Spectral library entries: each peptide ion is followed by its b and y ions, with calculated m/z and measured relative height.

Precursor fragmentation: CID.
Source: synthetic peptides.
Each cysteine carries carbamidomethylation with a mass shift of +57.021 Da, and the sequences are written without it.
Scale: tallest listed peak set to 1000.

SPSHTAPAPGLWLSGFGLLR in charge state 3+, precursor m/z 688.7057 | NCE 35
288.203 60 = y2+
401.287 90 = y3+
431.761 20 = y8++
452.220 20 = b10++
458.309 200 = y4+
508.762 200 = b11++
524.801 100 = y9++
581.268 40 = b6+
601.801 310 = b12++
605.377 150 = y5+
609.853 20 = y11++
658.343 1000 = b13++
662.398 490 = y6+
678.321 10 = b7+
693.898 20 = y13++
701.859 350 = b14++
730.370 170 = b15++
742.425 20 = y14++
749.358 730 = b8+
803.904 330 = b16++
832.415 190 = b17++
862.515 250 = y8+
888.957 240 = b18++
903.432 40 = b10+
945.499 200 = b19++
1016.516 110 = b11+
1048.594 90 = y9+
1202.595 20 = b12+

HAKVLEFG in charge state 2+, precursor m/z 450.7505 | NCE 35
209.103 150 = b2+
223.108 510 = y2+
275.179 60 = b5++
337.198 40 = b3+
339.700 130 = b6++
352.150 30 = y3+
413.235 1000 = b7++
436.267 110 = b4+
549.351 190 = b5+
564.303 20 = y5+
678.393 640 = b6+
692.398 200 = y6+
763.435 230 = y7+

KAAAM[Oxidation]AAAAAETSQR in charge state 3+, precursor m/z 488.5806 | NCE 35
175.119 80 = y1+
200.139 10 = b2+
245.128 20 = b5++
246.132 20 = y4++
271.176 40 = b3+
280.647 40 = b6++
303.178 170 = y2+
310.654 50 = y5++
316.165 230 = b7++
342.214 80 = b4+
346.172 100 = y6++
351.684 370 = b8++
381.691 90 = y7++
387.202 840 = b9++
390.210 460 = y3+
417.209 80 = y8++
422.721 1000 = b10++
452.728 40 = y9++
537.766 450 = b12++
560.286 100 = b6+
561.764 30 = y11++
581.282 90 = b13++
620.300 510 = y5+
631.323 150 = b7+
632.801 10 = y13++
645.311 280 = b14++
691.337 300 = y6+
702.360 300 = b8+
762.374 100 = y7+
773.397 300 = b9+
833.411 70 = y8+
844.435 100 = b10+
973.477 10 = b11+

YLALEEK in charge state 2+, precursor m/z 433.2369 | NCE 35
276.155 50 = y2+
277.155 340 = b2+
348.192 60 = b3+
405.198 30 = y3+
518.282 90 = y4+
589.319 1000 = y5+
590.318 180 = b5+
702.403 50 = y6+

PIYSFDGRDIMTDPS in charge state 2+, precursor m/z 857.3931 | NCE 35
318.130 40 = y3+
374.207 20 = b3+
419.177 20 = y4+
461.239 20 = b4+
526.246 30 = b9++
550.218 60 = y5+
582.788 30 = b10++
608.308 20 = b5+
648.308 70 = b11++
663.302 20 = y6+
698.832 60 = b12++
723.335 70 = b6+
752.325 110 = y13++
756.345 1000 = b13++
804.872 100 = b14++
936.457 30 = b8+
991.451 80 = y9+
1051.484 80 = b9+
1106.478 60 = y10+
1164.568 240 = b10+
1253.547 30 = y11+
1295.609 210 = b11+
1340.579 40 = y12+
1396.657 150 = b12+
1503.642 50 = y13+
1511.683 480 = b13+

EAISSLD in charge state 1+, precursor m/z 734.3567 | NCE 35
247.129 50 = y2+
314.171 40 = b3+
334.161 20 = y3+
401.203 110 = b4+
421.193 250 = y4+
488.235 340 = b5+
534.277 180 = y5+
601.319 1000 = b6+
605.314 10 = y6+

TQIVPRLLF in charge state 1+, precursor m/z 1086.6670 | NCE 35
343.198 144 = b3+
392.254 10 = y3+
442.266 103 = b4+
539.319 10 = b5+
548.355 41 = y4+
645.408 948 = y5+
695.420 773 = b6+
744.477 196 = y6+
808.504 371 = b7+
857.561 196 = y7+
921.588 1000 = b8+
985.619 134 = y8+

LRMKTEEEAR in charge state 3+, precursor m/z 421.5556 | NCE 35
175.119 123 = y1+
201.120 27 = b3++
246.156 274 = y2+
265.168 27 = b4++
270.192 123 = b2+
315.691 233 = b5++
317.146 41 = y5++
367.669 82 = y6++
375.199 411 = y3+
380.213 137 = b6++
401.233 192 = b3+
444.734 41 = b7++
497.237 110 = y8++
504.241 849 = y4+
509.255 82 = b8++
529.328 1000 = b4+
544.774 96 = b9++
575.288 41 = y9++
630.376 41 = b5+
633.284 370 = y5+
734.332 96 = y6+
759.418 27 = b6+

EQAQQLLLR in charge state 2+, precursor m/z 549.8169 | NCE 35
175.119 210 = y1+
258.108 60 = b2+
288.203 700 = y2+
329.146 40 = b3+
385.748 110 = y6++
401.287 1000 = y3+
421.266 150 = y7++
457.204 50 = b4+
485.296 80 = y8++
514.371 510 = y4+
585.263 30 = b5+
642.430 520 = y5+
698.347 40 = b6+
770.488 190 = y6+
811.431 60 = b7+
841.525 270 = y7+
924.515 50 = b8+
969.584 30 = y8+

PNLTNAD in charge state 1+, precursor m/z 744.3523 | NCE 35
212.103 70 = b2+
319.125 10 = y3+
325.187 270 = b3+
420.173 80 = y4+
426.235 300 = b4+
533.257 240 = y5+
540.278 360 = b5+
611.315 1000 = b6+
647.299 40 = y6+

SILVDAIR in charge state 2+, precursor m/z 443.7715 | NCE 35
175.119 60 = y1+
201.123 360 = b2+
287.171 10 = y5++
288.203 30 = y2+
314.207 190 = b3+
343.713 180 = y6++
359.240 40 = y3+
400.255 30 = y7++
413.276 150 = b4+
474.267 260 = y4+
528.303 30 = b5+
573.336 330 = y5+
599.340 20 = b6+
686.420 1000 = y6+
712.424 30 = b7+